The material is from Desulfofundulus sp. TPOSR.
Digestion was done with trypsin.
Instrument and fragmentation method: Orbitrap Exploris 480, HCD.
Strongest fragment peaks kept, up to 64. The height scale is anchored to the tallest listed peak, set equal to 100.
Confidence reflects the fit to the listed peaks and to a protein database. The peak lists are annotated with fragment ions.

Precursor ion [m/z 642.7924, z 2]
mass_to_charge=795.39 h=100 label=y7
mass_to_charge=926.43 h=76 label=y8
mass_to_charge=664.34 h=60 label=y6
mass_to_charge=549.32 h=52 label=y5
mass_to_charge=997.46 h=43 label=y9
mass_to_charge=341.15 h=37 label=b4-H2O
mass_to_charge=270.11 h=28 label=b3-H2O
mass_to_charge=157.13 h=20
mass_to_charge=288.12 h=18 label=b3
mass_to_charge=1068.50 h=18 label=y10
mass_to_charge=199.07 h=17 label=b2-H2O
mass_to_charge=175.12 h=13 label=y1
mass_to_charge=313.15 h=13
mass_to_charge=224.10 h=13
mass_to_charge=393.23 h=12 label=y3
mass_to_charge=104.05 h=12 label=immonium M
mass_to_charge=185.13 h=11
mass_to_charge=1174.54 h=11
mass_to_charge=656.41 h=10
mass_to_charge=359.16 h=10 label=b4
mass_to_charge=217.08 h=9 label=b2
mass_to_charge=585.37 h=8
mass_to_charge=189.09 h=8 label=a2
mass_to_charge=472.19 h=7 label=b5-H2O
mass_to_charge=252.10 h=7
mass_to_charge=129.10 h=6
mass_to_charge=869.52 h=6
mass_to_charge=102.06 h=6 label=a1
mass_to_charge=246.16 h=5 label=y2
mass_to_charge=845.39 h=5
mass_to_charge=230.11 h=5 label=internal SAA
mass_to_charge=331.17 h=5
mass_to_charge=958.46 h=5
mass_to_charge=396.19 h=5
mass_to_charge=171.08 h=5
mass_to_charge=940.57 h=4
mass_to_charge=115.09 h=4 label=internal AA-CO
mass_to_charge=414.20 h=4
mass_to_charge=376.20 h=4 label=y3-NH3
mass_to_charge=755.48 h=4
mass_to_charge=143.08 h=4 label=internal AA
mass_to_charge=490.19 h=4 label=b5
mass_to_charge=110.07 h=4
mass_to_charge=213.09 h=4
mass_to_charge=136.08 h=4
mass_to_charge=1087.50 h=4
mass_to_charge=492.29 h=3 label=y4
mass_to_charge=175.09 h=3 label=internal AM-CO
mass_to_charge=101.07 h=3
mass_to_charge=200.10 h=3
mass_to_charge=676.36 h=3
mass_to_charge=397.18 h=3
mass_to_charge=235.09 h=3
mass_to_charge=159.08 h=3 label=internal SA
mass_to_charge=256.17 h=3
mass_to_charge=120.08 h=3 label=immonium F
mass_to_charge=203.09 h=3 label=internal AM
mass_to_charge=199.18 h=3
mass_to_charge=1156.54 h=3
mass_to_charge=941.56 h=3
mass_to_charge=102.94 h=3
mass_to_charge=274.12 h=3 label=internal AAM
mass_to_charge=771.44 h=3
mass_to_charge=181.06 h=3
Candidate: ESAAMMDGVFAR
P(correct): 99%
Close rivals: nothing close
Mods: none
Molecular formula: C53H85N15O18S2
Calculated monoisotopic mass: 1283.5638 Da
Backbone bonds with an ion: 10 of 11
From protein: Xaa-Pro aminopeptidase (SAMN02745219_00185, A0A1M6ALP3)